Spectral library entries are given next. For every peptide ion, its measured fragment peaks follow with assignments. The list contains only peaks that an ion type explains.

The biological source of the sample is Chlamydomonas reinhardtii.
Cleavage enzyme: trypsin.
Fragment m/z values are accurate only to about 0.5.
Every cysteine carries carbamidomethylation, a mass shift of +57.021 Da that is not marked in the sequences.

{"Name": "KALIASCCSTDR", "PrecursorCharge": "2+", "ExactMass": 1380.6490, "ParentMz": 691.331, "msms": {"409.20": [120, "b4-NH3"], "426.26": [213, "b4"], "497.36": [125, "b5"], "638.34": [157, "y5"], "682.22": [611, "precursor-H2O 2+"], "798.30": [124, "y6"], "885.33": [387, "y7"], "956.27": [999, "y8"], "957.28": [345, "y8 M+1"], "1069.40": [223, "y9"], "1070.37": [116, "y9 M+1"], "1182.55": [166, "y10"], "1253.49": [179, "y11"]}}
Match confidence: very high

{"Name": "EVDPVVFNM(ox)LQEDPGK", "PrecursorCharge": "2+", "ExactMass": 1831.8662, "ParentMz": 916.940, "msms": {"301.27": [201, "y3"], "540.21": [166, "b5"], "639.41": [257, "b6"], "745.60": [999, "y13 2+"], "802.83": [313, "y14 2+"], "907.74": [478, "precursor-H2O 2+"], "1047.44": [390, "y9 or b9"], "1194.55": [767, "y10"], "1195.55": [515, "y10 M+1"], "1293.61": [432, "y11"], "1294.61": [438, "y11 M+1"], "1532.74": [219, "b13"]}}
Match confidence: very high

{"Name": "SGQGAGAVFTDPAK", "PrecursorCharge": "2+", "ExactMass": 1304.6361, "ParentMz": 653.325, "msms": {"315.15": [303, "y3"], "401.16": [190, "b5"], "430.26": [205, "y4"], "511.24": [208, "b7-H2O"], "531.35": [246, "y5"], "581.42": [284, "y12 2+"], "610.32": [255, "b8-H2O"], "628.32": [307, "b8"], "644.61": [899, "precursor-H2O 2+"], "678.38": [740, "y6"], "679.35": [235, "y6 M+1"], "775.32": [156, "b9"], "777.47": [440, "y7"], "848.51": [216, "y8"], "905.53": [999, "y9"], "906.56": [436, "y9 M+1"], "976.54": [206, "y10"], "991.52": [234, "b11"], "1033.58": [404, "y11"], "1034.61": [168, "y11 M+1"]}}
Match confidence: very high